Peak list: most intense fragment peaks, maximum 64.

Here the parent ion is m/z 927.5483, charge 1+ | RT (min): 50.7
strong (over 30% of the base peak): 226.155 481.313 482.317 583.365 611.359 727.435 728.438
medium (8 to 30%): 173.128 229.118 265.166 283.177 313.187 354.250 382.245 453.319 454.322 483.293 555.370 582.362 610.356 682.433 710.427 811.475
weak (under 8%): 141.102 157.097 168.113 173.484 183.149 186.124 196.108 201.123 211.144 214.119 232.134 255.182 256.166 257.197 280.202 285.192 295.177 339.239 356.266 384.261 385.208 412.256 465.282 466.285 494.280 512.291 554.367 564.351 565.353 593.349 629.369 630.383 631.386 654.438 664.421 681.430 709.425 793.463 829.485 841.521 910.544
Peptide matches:
* SLPKGVVEV 0.90
Modified residues: none; Formula: C42H74N10O13; Mass error: -2.9 ppm; Explained intensity: 15%; Cleavages seen: 5 of 8; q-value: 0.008; Protein: Serpin H1 (SERPINH1, P50454); Order not shown by the fragments: S1-L2, K4-G5, E8-V9
Ion assignments:
* 630.383 = y6
* 727.435 = y7
* 201.123 = b2
* 483.293 = b5
* 582.362 = b6
* 681.430 = b7
* 229.118 = y2-H2O
* 709.425 = y7-H2O
* 465.282 = b5-H2O
* 564.351 = b6-H2O
* 173.128 = a2
* 554.367 = a6

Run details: Sample species: Homo sapiens. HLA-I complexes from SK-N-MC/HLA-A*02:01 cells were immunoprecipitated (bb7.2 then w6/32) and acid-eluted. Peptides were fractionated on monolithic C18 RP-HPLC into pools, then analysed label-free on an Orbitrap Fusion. Sample conditions: run type: fraction series; strain: SK-N-MC expressing HLA-A*02:01; material: cells; health: Ewing sarcoma; treatment: interferon gamma; dose: 100 IU/mL; time: 24 h; extract: HLA class I peptides (bb7.2 immunoprecipitation); fraction: 7. The peptides were measured without protease digestion. Setup: Orbitrap Fusion, HCD.